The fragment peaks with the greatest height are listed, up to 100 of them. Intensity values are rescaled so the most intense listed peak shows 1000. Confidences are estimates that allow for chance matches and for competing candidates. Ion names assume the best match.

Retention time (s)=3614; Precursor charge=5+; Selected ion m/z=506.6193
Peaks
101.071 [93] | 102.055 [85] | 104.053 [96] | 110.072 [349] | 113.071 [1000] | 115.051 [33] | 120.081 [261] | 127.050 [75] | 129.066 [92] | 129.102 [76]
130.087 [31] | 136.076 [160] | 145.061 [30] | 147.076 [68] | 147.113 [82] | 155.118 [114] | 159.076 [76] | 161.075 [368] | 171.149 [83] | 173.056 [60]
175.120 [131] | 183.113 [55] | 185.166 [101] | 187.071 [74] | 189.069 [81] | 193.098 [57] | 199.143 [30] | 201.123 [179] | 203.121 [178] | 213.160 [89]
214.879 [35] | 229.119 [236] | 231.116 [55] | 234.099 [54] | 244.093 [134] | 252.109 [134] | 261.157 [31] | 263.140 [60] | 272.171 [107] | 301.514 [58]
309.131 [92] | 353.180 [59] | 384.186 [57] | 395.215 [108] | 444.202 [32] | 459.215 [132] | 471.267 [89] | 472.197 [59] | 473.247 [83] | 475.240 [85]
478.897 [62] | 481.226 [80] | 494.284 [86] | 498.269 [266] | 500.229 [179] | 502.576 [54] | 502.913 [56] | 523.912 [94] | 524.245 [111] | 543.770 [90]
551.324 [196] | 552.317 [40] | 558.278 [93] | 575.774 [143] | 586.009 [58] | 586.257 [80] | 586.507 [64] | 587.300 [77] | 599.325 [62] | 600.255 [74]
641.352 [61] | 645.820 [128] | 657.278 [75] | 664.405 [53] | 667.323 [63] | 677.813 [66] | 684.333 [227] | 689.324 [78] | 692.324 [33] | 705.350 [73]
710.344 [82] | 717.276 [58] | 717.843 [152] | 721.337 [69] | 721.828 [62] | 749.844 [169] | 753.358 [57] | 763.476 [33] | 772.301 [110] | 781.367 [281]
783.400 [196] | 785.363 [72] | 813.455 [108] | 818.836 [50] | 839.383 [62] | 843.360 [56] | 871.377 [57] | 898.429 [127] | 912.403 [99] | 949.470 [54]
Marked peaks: {"y1 +R": 175.12, "y3 +HM(ox)": 459.22, "y4 +V": 558.28, "y5 +F": 705.35, "y5^2": 353.18, "y10^2": 575.77, "y10^3": 384.19, "y12^2 +GF": 677.81, "y13^2 +S": 721.34, "y13^3": 481.23, "y14^2 +G": 749.84, "y14^3": 500.23, "y15^2 +A": 785.36, "y15^3": 523.91, "y17^2 +GD": 871.38, "b2 +GM": 189.07, "b8": 717.28, "y3-CH4SO": 395.22, "y4-CH4SO": 494.28, "y5-CH4SO": 641.35, "y10-CH4SO^2": 543.77, "y12-CH4SO^2": 645.82, "y14-CH4SO^2": 717.84, "y17-CH4SO^2": 839.38, "a2": 161.08, "internal-AGD": 244.09, "internal-GGH": 252.11, "internal-GGHG": 309.13, "immonium M": 104.05, "immonium H": 110.07, "immonium F": 120.08, "immonium Y": 136.08, "y15^3 isotope": 524.25}
Proposed peptide: GMGGHGYGAGDAGSGFHGGGHFVHM(ox)R, probability 90%
PTMs: oxidation on M25 | Calculated mass: 2528.0611 Da | Explained intensity: 37% | Bonds covered: 12 of 25 | Stretches of unproven order: G1-M2, G3-G8, G10-D11, G15-F16, H17-H21, H24-M25

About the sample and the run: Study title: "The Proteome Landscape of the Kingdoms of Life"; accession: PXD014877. Sample conditions: organism: Gallus gallus; fraction: high-pH fraction 7. Enzyme used for proteolysis: trypsin. Mass spectrometer: Q Exactive. Fragmentation method: HCD.